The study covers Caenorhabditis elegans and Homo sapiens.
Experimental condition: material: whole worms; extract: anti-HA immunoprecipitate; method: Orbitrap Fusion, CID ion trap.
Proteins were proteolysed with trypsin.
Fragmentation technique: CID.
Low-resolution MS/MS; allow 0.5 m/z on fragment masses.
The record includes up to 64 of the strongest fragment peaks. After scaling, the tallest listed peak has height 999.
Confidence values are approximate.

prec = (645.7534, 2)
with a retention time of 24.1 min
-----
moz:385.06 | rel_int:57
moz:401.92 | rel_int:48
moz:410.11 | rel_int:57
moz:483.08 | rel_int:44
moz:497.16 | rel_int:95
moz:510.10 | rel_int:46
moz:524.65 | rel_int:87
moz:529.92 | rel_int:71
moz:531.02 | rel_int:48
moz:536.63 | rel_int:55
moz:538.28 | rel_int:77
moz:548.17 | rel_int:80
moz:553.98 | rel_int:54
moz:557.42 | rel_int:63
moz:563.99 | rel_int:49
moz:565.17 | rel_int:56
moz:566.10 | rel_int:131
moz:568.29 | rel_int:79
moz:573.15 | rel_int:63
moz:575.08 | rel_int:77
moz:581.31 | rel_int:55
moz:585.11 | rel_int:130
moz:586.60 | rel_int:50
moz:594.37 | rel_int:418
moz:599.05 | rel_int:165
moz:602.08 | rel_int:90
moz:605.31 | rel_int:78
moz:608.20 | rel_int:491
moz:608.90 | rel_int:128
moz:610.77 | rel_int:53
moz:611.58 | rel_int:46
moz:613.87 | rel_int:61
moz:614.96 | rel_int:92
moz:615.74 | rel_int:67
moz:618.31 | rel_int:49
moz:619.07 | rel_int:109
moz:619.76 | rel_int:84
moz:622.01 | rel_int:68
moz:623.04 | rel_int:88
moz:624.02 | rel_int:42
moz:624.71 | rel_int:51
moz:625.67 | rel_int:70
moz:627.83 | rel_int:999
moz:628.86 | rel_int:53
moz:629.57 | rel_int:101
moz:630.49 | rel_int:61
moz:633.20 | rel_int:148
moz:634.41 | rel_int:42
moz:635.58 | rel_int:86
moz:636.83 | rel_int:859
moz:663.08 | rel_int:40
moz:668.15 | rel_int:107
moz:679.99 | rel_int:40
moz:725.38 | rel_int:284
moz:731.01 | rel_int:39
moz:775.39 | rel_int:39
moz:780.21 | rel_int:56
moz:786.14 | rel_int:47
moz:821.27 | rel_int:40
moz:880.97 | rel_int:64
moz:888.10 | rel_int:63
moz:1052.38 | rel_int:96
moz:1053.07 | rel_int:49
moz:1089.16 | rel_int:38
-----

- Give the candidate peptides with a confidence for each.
  GGSGGSYGGGGSGGGYG
Probability: 99%
Competing matches: none

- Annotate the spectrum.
  410.11 is y(5), 497.16 is y(6) +S, 668.15 is y(9) +GGG, 725.38 is y(10) +G, 566.10 is b(7), 623.04 is b(8) +G, 1052.38 is b(15), 385.06 is b(6)-H2O, 548.17 is b(7)-H2O, 605.31 is b(8)-H2O, 538.28 is a(7), 636.83 is prec-H2O^2+, 624.02 is b(8) isotope

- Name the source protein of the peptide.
  Keratin, type I cytoskeletal 9 (KRT9, P35527, Homo sapiens), residues 491 to 507.

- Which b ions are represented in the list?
  b7, b8 and b15.